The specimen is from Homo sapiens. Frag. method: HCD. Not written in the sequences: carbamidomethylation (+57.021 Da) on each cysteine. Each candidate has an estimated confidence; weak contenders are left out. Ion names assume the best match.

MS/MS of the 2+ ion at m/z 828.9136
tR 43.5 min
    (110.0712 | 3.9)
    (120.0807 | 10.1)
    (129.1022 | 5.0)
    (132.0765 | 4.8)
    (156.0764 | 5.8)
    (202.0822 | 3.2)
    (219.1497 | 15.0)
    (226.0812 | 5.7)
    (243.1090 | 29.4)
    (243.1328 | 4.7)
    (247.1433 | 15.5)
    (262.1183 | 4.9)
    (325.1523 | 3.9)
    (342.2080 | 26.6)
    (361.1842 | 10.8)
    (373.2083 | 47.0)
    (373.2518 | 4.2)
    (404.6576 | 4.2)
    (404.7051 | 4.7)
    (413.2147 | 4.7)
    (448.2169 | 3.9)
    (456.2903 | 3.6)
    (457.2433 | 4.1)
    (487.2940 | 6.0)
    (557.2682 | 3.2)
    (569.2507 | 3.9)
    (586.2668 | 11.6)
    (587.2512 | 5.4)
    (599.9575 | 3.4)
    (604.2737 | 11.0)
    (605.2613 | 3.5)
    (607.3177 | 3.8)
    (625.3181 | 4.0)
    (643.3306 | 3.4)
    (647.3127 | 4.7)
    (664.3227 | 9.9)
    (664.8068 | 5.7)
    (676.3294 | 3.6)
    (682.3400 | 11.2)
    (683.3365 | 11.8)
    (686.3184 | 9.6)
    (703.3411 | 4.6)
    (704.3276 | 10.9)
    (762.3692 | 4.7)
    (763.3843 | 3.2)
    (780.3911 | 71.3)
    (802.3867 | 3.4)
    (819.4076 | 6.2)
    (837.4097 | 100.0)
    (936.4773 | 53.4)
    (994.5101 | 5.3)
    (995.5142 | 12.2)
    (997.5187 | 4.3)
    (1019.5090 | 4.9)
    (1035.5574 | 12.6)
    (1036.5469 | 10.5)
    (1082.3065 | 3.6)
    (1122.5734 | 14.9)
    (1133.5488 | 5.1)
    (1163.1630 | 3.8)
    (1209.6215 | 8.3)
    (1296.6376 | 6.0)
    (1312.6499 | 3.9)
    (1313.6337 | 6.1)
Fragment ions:
- 156.0764: y1+ +H
- 457.2433: y4+ +TSL
- 683.3365: y6+ +PE
- 780.3911: y7+ +P
- 837.4097: y8+ +G
- 936.4773: y9+ +V
- 1035.5574: y10+ +V
- 1122.5734: y11+ +S
- 1209.6215: y12+ +S
- 1296.6376: y13+ +S
- 247.1433: b2+ +VF
- 361.1842: b3+ +N
- 448.2169: b4+ +S
- 762.3692: y7-H2O+
- 819.4076: y8-H2O+
- 604.2737: b6-H2O+
- 605.2613: b6-NH3+
- 703.3411: b7-H2O+
- 704.3276: b7-NH3+
- 219.1497: a2+
- 202.0822: int. NS
- 262.1183: int. FN
- 373.2083: int. SSVV
- 625.3181: int. PPETSL
- 110.0712: imm. H
- 120.0807: imm. F
Ranking:
  VFNSSSVVGPPETSLH | very high, 98%
Formula: C73H113N19O25 | Precursor error: -1.7 ppm | Intensity explained: 64% | Bonds covered: 11 of 15 | Protein match: F-box only protein 42 (FBXO42, Q6P3S6) | Species: Homo sapiens | Observed mass: 1655.813 Da